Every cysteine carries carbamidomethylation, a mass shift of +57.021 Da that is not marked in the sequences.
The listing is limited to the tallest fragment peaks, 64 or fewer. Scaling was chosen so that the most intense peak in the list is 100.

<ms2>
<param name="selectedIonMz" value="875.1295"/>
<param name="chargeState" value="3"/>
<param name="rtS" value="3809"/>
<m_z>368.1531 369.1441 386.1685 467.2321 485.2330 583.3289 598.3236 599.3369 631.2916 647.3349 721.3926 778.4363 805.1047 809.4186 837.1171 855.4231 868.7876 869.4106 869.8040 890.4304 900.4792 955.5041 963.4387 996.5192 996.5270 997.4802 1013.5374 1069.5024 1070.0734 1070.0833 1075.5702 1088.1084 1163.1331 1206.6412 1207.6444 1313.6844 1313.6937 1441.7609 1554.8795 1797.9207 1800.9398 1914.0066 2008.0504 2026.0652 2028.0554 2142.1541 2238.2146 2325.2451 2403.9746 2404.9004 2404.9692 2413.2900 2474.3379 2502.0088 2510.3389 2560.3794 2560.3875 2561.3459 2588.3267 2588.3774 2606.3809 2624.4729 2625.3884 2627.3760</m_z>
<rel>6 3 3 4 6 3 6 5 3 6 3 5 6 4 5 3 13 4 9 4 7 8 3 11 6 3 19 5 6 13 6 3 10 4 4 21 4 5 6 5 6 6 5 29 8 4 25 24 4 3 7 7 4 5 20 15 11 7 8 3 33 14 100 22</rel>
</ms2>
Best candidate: NPSSVLNLEDLKPGVYLLEFTM[Oxidation]K (prob. 90%)
PTMs: oxidation on M22 | Elemental formula: C119H191N27O37S | Monoisotopic mass: 2622.3615 Da | Error: +2.0 ppm | Explained intensity: 32% | Bond coverage: 9 of 22 | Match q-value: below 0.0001 | Species: Chryseobacterium nematophagum | Measured neutral mass: 2622.367 Da
Fragment annotation: b4-H2O at 368.15, b4-NH3 at 369.14, b4 at 386.17, b5-H2O at 467.23, b5 at 485.23, b6 at 598.32, b12-NH3++ at 647.33, y12++ at 721.39, y22+++ at 837.12, y17++ at 1013.54, b10 at 1069.50, y18++ at 1070.07, y20++ at 1163.13, y21++ at 1206.64, y11 at 1313.68, y12 at 1441.76, y13 at 1554.88, y17-H2O at 2008.05, y17 at 2026.07, y19 at 2238.21, y20 at 2325.25

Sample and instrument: Organism: Chryseobacterium nematophagum. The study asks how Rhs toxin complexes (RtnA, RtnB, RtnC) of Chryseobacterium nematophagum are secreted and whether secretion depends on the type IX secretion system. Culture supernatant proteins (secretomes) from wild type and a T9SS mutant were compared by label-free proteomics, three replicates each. Recorded for this sample: material: culture supernatant (secreted proteins); genotype: wild type; time: overnight culture; extract: TCA precipitation. The digest was prepared with trypsin. Tandem mass spectra were obtained on timsTOF HT.